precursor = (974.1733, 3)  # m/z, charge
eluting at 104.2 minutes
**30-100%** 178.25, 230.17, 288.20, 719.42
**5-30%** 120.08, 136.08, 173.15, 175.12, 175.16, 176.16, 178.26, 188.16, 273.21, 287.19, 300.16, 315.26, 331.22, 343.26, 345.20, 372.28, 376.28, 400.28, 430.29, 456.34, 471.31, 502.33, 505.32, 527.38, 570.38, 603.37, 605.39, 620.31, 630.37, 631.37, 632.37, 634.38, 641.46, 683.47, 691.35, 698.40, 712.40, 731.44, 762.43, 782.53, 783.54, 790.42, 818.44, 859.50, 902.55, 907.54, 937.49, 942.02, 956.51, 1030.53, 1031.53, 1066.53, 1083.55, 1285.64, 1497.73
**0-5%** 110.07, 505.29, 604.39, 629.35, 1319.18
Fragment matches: 175.12 -> y1, 288.20 -> y2, 1285.64 -> y10, 1497.73 -> y12, 345.20 -> b1, 620.31 -> b4, 691.35 -> b5, 790.42 -> b6, 937.49 -> b7, 1066.53 -> b8, 712.40 -> b9^2, 818.44 -> b11^2, 505.29 -> a3, 762.43 -> a6, 634.38 -> int FEK[TMT6plex], 120.08 -> F immonium, 136.08 -> Y immonium, 230.17 -> cleaved tag
Ranking: {"[TMT6plex]-DSTSAVFEK[TMT6plex]PDYTQFLTEDIR": "99%"}
Theoretical neutral mass: 2919.4908 Da | Explained intensity: 39% | Bond coverage: 10 of 20 | Protein match: Glutamyl-tRNA(Gln) amidotransferase subunit A (gatA, B8FP46) | Neutral mass: 2919.498 Da

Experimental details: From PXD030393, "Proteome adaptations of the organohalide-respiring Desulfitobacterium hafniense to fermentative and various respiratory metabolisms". Sample species: Desulfitobacterium hafniense DCB-2. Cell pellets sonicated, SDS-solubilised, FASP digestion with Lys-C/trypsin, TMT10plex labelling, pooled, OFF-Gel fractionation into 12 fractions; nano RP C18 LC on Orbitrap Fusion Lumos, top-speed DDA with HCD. Conditions of this sample: strain: DCB-2; material: cells; extract: OFF-Gel peptide fraction; fraction: 01. Proteins were cut into peptides with trypsin. Data were collected with HCD fragmentation on Orbitrap Fusion Lumos.